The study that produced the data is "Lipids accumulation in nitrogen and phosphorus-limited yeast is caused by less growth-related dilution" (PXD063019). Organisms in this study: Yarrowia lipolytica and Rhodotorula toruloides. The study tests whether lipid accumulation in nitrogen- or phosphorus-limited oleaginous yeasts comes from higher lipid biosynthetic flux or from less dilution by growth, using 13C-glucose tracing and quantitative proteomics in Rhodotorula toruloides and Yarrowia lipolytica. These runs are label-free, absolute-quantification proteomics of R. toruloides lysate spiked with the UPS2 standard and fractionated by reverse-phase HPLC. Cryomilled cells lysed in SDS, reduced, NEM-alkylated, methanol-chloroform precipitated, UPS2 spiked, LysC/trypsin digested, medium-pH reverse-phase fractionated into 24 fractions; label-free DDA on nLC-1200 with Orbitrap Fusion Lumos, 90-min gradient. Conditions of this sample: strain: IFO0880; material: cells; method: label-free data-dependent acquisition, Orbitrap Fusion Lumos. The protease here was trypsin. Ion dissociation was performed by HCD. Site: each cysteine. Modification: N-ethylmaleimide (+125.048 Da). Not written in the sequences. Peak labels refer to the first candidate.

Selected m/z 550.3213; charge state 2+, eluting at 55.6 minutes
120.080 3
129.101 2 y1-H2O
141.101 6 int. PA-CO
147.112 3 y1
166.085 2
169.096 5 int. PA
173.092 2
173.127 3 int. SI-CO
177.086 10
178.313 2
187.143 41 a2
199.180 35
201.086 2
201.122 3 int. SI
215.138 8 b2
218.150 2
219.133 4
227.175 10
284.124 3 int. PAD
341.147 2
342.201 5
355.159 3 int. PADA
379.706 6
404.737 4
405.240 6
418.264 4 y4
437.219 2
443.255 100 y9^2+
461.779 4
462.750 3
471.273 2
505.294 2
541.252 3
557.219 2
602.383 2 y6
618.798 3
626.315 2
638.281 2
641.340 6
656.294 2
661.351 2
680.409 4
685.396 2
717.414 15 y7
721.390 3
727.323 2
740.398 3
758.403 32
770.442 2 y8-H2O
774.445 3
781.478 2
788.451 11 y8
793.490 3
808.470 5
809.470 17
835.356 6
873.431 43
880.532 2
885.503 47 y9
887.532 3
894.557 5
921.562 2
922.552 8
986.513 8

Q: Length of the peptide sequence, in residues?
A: Peptide length = 11 residues.

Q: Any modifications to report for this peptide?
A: No modifications to list.

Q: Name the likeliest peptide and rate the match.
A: {"TIPADAIASIK": 0.99}

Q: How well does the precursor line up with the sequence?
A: Theory gives m/z 550.3215; the error is then -0.4 ppm.

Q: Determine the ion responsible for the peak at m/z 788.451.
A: m/z 788.451 is due to y8, that is, the last 8 residues (ADAIASIK), charge 1+.

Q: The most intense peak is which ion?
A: At m/z 443.255: y9^2+, corresponding to the last 9 residues (PADAIASIK), charge 2+.

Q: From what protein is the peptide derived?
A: Isocitrate dehydrogenase [NAD] subunit 2, mitochondrial (RHTO0S_02e01750g, A0A061AFQ9, Rhodotorula toruloides), residues 88 to 98; it is shared, with other genes numbering 2.